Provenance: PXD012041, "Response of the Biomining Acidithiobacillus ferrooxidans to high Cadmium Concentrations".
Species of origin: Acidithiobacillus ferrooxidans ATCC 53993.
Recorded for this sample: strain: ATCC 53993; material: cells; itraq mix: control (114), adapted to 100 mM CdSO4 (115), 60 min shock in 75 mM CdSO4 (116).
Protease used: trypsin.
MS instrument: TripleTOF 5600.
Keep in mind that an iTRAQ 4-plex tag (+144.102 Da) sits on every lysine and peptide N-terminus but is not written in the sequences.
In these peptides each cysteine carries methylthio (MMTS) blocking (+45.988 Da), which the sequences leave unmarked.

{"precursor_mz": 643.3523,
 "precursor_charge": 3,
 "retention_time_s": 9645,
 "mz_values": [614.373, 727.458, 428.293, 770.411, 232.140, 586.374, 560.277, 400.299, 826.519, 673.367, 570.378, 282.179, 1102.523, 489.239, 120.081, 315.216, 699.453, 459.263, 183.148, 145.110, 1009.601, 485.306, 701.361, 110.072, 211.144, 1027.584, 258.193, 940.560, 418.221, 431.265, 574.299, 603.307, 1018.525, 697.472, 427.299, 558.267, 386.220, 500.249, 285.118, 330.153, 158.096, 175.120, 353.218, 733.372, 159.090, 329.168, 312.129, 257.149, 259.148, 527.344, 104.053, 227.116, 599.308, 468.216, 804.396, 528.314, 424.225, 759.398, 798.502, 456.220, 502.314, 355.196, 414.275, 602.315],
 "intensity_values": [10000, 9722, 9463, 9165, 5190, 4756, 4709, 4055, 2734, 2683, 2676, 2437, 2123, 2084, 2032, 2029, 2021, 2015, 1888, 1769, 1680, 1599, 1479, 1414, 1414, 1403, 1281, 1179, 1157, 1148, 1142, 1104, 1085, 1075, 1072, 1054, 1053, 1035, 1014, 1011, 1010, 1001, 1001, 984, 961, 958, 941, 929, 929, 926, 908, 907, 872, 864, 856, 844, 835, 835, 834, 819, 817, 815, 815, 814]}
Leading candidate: LGLWLVGGSMPLAAADGR, firm
PTMs: only the fixed ones
Molecular formula: C84[13C]3H142N23[15N]O23S
Precursor mass error: -6.3 ppm
Backbone bonds with an ion: 14 of 17
Order taken from the database: A14-D16
Labelled peaks: 175.120 [y1]; 232.140 [y2]; 489.239 [y5]; 560.277 [y6]; 673.367 [y7]; 770.411 [y8]; 1102.523 [y12]; 258.193 [b1]; 315.216 [b2]; 428.293 [b3]; 614.373 [b4]; 727.458 [b5]; 826.519 [b6]; 940.560 [b8]; 1027.584 [b9]; 1009.601 [b9-H2O]; 400.299 [a3]; 183.148 [int. PL-CO]; 211.144 [int. PL]; 282.179 [int. PLA]; 353.218 [int. PLAA]; 104.053 [imm(M)]; 159.090 [imm(W)]; 145.110 [whole tag]